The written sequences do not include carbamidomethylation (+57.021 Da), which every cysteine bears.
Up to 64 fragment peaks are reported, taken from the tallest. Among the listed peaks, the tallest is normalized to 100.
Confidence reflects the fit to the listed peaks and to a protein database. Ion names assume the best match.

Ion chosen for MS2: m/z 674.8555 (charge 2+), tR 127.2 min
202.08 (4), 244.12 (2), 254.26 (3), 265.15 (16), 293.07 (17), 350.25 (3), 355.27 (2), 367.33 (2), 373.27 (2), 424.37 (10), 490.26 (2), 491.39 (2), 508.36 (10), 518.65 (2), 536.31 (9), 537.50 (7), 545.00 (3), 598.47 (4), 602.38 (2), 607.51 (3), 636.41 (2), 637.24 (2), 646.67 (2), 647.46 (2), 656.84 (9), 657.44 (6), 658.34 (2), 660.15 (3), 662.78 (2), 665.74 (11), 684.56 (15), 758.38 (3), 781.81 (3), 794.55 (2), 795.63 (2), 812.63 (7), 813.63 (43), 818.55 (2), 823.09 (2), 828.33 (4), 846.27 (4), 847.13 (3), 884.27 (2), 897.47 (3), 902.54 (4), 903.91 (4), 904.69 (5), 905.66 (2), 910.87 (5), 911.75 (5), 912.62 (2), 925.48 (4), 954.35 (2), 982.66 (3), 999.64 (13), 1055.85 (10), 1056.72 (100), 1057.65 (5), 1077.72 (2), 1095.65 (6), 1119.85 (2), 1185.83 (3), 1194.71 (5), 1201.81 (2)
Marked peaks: y(2) = 254.26 | y(3) = 367.33 | y(4) = 424.37 | y(6) = 684.56 | y(7) = 813.63 | y(8) = 999.64 | y(9) = 1056.72 | y(10) = 1185.83 | b(2) = 293.07 | b(3) = 350.25 | b(4) = 536.31 | b(7) = 925.48 | b(9) = 1095.65 | b(10) = 1194.71 | y(7)-H2O = 795.63 | b(9)-H2O = 1077.72 | a(2) = 265.15 | a(4) = 508.36 | a(7) = 897.47 | precursor-H2O++ = 665.74 | y(9) M+1 = 1057.65
Hits:
- YEGWEFLGIVK(+8.01), 0.99
Molecular formula: C60[13C]6H93N11[15N]2O17
Calculated monoisotopic mass: 1347.6954 Da
Precursor mass error: +0.7 ppm
Neutral mass: 1347.696 Da

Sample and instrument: Sample from Staphylococcus aureus subsp. aureus str. Newman. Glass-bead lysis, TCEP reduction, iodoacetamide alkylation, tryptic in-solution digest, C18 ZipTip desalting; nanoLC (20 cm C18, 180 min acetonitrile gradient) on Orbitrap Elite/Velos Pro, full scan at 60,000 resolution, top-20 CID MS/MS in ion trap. For digestion, trypsin was used. Fragmentation was done with CID. Expect fragment mass errors of up to 0.5 m/z.